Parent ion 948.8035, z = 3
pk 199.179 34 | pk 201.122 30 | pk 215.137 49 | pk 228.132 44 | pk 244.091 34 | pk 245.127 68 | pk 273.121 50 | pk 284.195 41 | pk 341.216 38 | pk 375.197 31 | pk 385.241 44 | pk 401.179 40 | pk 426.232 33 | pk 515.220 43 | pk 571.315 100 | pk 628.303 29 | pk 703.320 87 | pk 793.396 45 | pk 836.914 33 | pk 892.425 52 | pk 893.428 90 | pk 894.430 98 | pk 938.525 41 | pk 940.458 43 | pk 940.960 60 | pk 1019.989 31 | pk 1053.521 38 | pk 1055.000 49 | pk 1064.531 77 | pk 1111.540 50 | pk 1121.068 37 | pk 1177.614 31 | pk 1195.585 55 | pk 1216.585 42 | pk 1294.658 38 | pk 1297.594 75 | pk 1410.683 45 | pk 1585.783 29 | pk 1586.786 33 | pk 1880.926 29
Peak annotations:
1195.585 y11+
1294.658 y12+ +V
1585.783 y15+ +PGH
793.396 y15++
836.914 y16++ +S
894.430 y17++ +D
1064.531 y20++ +NLI
1121.068 y21++ +I
1177.614 y22++ +L
341.216 int(LIN)
1586.786 y15+ isotope
Suggested sequence: DGNGFLINLIDSPGHVDFSSEVTAALR
Assignment confidence: 90%
Modified residues: none
Theoretical neutral mass: 2843.4090 Da
Error: -7.1 ppm
Matched intensity: 27%
Bond coverage: 8 of 26

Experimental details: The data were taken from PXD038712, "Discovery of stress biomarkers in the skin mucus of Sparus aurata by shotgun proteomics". The sample is from Sparus aurata. Sample conditions: material: skin mucus; treatment: hypoxia. For digestion, trypsin was used. Analysis was carried out on Q Exactive.